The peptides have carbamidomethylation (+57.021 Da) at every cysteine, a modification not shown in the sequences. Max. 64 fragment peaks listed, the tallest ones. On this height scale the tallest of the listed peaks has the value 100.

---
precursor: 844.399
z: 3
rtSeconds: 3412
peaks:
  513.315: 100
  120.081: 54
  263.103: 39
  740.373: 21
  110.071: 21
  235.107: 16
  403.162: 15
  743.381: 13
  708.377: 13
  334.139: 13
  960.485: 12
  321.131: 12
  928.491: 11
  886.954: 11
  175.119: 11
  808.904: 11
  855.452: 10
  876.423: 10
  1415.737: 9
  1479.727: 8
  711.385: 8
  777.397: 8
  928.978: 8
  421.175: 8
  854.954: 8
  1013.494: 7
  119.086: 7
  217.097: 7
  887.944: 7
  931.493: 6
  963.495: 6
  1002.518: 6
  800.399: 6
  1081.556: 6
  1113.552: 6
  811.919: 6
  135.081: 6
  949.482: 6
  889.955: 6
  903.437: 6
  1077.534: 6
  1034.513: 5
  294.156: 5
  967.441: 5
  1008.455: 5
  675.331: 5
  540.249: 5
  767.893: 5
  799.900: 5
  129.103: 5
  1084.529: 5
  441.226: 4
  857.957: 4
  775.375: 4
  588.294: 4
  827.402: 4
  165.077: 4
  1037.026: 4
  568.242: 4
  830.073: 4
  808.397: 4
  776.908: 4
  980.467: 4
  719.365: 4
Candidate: FDASFFGVHPK[+86.0004]QAHTM[+15.9949]DPQLR
Estimated confidence: 0.99
Chemical formula: C113H163N31O34S | Theoretical neutral mass: 2530.1699 Da | Explained intensity: 51% | Species: Mus musculus | Order not fixed by the main ion series: F1-D2, F6-H9, P10-Q12, M16-D17, P18-L20
Fragment annotation: 110.071: imm(H), 120.081: imm(F), 175.119: y1, 235.107: a2, 263.103: b2, 294.156: int GVH, 334.139: b3, 403.162: b4-H2O, 421.175: b4, 441.226: int FGVH, 513.315: y4, 540.249: a5, 568.242: b5, 775.375: y6, 876.423: y7, 949.482: y8-CH4SO, 980.467: a9, 1008.455: b9, 1013.494: y8, 1084.529: y9

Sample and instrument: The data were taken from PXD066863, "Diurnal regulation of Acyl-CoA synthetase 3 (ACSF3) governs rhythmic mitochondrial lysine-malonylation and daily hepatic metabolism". The sample material stems from Mus musculus. Experimental condition: material: liver; genotype: Acsf3 knockdown (sh-Acsf3); time: 21 hour; extract: anti-malonyl-lysine antibody enrichment; spike-in: heavy SILAC liver reference mix. The proteins were cleaved with trypsin. The mass spectrometer used was Orbitrap Exploris 480, with HCD as the fragmentation method.